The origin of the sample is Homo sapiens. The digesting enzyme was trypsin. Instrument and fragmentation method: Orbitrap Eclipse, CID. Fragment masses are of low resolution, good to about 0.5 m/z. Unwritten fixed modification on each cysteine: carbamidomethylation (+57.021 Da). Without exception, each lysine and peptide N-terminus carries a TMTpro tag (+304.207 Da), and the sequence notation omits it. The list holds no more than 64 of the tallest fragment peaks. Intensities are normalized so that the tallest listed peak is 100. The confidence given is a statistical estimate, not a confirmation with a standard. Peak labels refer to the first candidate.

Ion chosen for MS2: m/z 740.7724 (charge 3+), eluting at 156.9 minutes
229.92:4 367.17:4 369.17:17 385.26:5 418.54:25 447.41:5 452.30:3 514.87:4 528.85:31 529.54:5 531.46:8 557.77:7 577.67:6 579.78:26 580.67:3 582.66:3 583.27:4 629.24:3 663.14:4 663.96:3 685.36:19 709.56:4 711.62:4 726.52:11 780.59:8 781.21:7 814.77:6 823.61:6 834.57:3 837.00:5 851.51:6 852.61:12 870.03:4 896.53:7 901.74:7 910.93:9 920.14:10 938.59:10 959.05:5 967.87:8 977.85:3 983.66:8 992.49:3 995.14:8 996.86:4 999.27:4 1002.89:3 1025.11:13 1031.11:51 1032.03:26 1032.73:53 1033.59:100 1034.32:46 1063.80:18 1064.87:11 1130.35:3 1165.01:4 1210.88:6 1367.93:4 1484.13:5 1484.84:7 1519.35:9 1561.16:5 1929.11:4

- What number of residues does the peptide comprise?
  13 residues.

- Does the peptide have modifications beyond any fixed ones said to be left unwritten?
  Yes, oxidation to kynurenine on W8.

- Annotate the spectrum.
  369.17 b1^2+, 447.41 b3^2+, 528.85 b4^2+, 531.46 y4-NH3, 579.78 b5^2+, 685.36 b7^2+, 709.56 a1, 780.59 b8^2+, 834.57 y6-NH3, 837.00 b9^2+, 851.51 y6, 901.74 b10-H2O^2+, 910.93 b10^2+, 1063.80 y8, 1064.87 y8 13C

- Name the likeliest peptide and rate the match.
  1) KVGYTPDW(kyn)IFLLR (0.90)